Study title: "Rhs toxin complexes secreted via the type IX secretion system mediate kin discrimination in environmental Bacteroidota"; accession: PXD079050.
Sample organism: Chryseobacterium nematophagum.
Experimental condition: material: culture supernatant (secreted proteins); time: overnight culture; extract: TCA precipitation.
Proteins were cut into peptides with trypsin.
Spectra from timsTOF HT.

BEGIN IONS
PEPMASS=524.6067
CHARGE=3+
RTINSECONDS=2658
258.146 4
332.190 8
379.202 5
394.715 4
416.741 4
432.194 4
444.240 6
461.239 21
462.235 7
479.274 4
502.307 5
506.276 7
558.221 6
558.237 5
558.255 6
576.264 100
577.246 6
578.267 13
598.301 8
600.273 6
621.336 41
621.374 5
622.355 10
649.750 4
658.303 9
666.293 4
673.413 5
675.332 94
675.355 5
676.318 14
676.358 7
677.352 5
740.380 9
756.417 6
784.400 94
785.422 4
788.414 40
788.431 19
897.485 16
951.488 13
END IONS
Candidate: KFTFPYLVDEGQK
Probability: 99%
Elemental formula: C75H110N16O21 | Precursor error: -3.1 ppm | Explained intensity: 73% | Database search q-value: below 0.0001 | Observed mass: 1570.798 Da
Interpreted peaks: {"258.146": "y2-NH3", "332.190": "y3", "394.715": "y7++", "461.239": "y4", "506.276": "b4-H2O", "558.255": "y5-H2O", "576.264": "y5", "598.301": "y10++", "621.336": "b5", "658.303": "y6-NH3", "675.332": "y6", "784.400": "b6", "788.414": "y7", "897.485": "b7", "951.488": "y8"}